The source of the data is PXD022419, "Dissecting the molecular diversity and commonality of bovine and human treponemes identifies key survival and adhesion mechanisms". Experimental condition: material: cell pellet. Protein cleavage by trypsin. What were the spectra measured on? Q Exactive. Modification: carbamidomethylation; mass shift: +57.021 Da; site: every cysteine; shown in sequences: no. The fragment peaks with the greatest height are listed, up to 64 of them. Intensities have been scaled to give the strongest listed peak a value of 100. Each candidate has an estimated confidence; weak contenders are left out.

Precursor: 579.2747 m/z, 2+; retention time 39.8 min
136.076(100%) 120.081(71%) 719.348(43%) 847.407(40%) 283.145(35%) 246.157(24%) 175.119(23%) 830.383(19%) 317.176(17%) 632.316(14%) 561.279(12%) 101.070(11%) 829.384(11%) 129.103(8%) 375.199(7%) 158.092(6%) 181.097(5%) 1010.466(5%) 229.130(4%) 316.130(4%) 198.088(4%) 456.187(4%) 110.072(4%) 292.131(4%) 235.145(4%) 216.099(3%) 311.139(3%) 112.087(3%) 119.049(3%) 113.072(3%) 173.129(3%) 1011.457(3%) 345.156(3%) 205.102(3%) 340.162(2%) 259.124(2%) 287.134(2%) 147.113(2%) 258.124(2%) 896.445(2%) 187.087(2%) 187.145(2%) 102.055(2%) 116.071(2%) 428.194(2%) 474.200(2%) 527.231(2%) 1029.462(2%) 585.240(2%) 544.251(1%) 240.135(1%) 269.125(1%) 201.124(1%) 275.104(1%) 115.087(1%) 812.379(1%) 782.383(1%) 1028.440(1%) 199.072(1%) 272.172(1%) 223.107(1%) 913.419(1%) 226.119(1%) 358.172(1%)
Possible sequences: {"FYQSAWEAR": "99%"}
PTMs: none; Molecular formula: C54H72N14O15; Intensity explained: 81%; Source protein: Outer membrane lipoprotein BamD-like domain-containing protein (HMPREF9195_01502, A0AA87TG43); Measured neutral mass: 1156.535 Da
Annotated peaks: 136.076 -> imm(Y); 120.081 -> imm(F); 719.348 -> y6; 847.407 -> y7; 283.145 -> a2; 246.157 -> y2; 175.119 -> y1; 830.383 -> y7-NH3; 632.316 -> y5; 561.279 -> y4; 101.070 -> imm(Q); 375.199 -> y3; 158.092 -> y1-NH3; 1010.466 -> y8; 229.130 -> y2-NH3; 316.130 -> WE internal; 198.088 -> QS-H2O internal; 292.131 -> YQ internal; 216.099 -> QS internal; 311.139 -> b2; 112.087 -> imm(R-NH3); 345.156 -> SAW internal; 287.134 -> QSA internal; 258.124 -> AW internal; 102.055 -> imm(E); 474.200 -> SAWE internal; 544.251 -> y4-NH3; 269.125 -> QSA-H2O internal; 358.172 -> y3-NH3